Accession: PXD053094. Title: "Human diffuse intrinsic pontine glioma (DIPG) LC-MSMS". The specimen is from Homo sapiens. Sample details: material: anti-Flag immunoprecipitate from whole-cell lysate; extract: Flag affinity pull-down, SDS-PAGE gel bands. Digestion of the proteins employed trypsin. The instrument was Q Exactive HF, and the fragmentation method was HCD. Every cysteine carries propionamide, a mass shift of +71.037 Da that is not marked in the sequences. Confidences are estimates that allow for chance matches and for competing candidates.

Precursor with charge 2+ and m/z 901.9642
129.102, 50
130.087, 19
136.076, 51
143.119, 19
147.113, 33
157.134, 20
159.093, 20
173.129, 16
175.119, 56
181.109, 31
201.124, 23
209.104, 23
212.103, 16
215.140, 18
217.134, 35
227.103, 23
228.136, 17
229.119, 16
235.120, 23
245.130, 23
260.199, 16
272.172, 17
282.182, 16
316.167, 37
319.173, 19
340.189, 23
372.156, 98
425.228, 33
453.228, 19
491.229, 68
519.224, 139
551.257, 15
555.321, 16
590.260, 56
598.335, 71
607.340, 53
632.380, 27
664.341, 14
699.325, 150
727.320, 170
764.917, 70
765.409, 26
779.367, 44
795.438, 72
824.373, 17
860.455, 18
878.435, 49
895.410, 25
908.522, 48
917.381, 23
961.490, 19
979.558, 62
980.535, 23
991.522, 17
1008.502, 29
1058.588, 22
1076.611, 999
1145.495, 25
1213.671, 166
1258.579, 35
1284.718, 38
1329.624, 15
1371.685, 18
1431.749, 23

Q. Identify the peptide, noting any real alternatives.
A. (-17.03)-QYPFAHPAIYSLLSGR
Confidence in the match: 99%
Next best: -

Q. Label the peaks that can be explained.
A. 175.119: y1 | 319.173: y3 | 632.380: y6 | 795.438: y7 | 908.522: y8 | 979.558: y9 | 1076.611: y10 | 1213.671: y11 | 607.340: y11++ | 1284.718: y12 | 764.917: y14++ | 372.156: b3 | 519.224: b4 | 590.260: b5 | 727.320: b6 | 824.373: b7 | 895.410: b8 | 1008.502: b9 | 1258.579: b11 | 1371.685: b12 | 598.335: y11-H2O++ | 491.229: a4 | 699.325: a6 | 173.129: int SL-CO | 181.109: int AH-CO | 201.124: int SL | 209.104: int AH | 217.134: int PF-CO | 235.120: int HP | 245.130: int PF | 282.182: int PAI | 316.167: int PFA | 453.228: int PFAH | 136.076: Imm-Y

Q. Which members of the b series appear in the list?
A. b3, b4, b5, b6, b7, b8, b9, b11 and b12.

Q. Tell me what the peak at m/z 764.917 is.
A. Ion y14++ is the peak at m/z 764.917: the last 14 residues (PFAHPAIYSLLSGR), charge 2+.

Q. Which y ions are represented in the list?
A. y1, y3, y6, y7, y8, y9, y10, y11, y12 and y14.

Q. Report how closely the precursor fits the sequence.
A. m/z (calc) = 901.9649; error = -0.7 ppm.